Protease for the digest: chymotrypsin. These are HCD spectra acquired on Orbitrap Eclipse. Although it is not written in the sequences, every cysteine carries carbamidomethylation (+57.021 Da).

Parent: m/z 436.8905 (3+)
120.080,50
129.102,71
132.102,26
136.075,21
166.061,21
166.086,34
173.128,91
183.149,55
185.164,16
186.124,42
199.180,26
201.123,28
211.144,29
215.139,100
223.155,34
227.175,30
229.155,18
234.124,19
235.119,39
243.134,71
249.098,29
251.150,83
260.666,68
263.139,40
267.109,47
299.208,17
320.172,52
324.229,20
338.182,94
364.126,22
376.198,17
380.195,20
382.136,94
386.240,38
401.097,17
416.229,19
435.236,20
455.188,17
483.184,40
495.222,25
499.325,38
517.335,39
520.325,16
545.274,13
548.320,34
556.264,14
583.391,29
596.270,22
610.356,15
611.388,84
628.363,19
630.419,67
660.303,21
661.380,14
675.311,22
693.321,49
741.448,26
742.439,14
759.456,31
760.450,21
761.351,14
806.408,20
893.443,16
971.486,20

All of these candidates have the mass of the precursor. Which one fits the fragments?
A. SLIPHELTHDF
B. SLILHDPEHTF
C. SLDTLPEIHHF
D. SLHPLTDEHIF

Which one? D, SLHPLTDEHIF.

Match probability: 99%
Labelled peaks:
120.080 → immonium F
166.086 → y1
173.128 → a2
201.123 → b2
320.172 → b3-18
338.182 → b3
364.126 → int DEH-18
380.195 → int EHI
382.136 → int DEH
416.229 → y3
435.236 → b4
483.184 → int TDEH
495.222 → int DEHI
520.325 → a5
545.274 → y4
548.320 → b5
556.264 → int PLTDE
660.303 → y5
693.321 → int PLTDEH
761.351 → y6
893.443 → b8
971.486 → y8